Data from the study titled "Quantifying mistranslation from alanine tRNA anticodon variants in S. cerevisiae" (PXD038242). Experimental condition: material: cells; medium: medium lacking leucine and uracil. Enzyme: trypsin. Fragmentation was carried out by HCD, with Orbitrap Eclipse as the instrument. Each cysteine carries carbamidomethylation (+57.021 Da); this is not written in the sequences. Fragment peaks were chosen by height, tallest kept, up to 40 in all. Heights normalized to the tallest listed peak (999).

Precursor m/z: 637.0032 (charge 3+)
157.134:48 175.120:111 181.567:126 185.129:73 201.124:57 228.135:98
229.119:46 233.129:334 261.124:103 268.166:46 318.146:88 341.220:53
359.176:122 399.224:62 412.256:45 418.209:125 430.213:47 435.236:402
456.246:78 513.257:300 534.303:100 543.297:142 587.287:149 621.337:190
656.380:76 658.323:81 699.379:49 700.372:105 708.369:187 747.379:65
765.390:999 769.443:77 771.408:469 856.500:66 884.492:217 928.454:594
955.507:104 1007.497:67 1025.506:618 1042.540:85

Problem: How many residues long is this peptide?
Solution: Length: 17 residues.

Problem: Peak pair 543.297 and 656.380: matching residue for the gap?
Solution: Difference 113.083, in line with leucine or isoleucine (L/I) (residue mass 113.084).

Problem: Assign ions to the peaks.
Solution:
y1 +R	175.120
y3 +PY	435.236
y4 +V	534.303
y5 +S	621.337
y6 +S	708.369
y7 +G	765.390
y8 +Y	928.454
y9 +P	1025.506
y9 2+	513.257
b2 +LA	185.129
b5 +MGK(ac)	543.297
b6 +L	656.380
b7 +D	771.408
b8 +I	884.492
y3-NH3	418.209
y7-H2O	747.379
y9-H2O	1007.497
a2	157.134
a8	856.500
internal-LD-CO	201.124
internal-GK(ac)	228.135
internal-LD	229.119
internal-PY-CO	233.129
internal-PY	261.124
internal-PYG	318.146
internal-GK(ac)L	341.220
internal-MGK(ac)	359.176
internal-K(ac)LD	399.224
internal-AMGK(ac)	430.213
internal-GK(ac)LD	456.246

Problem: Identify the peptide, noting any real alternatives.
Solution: LAMGK(ac)LDIPYGSSVPYR - 0.99

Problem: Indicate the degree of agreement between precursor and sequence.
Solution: The computed m/z is 637.0011; the error is therefore +3.3 ppm.

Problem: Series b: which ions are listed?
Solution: b2, b5, b6, b7 and b8.

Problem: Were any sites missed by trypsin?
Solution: It has none.

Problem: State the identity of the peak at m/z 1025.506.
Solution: It is y9 at m/z 1025.506: the last 9 residues (PYGSSVPYR), charge 1+.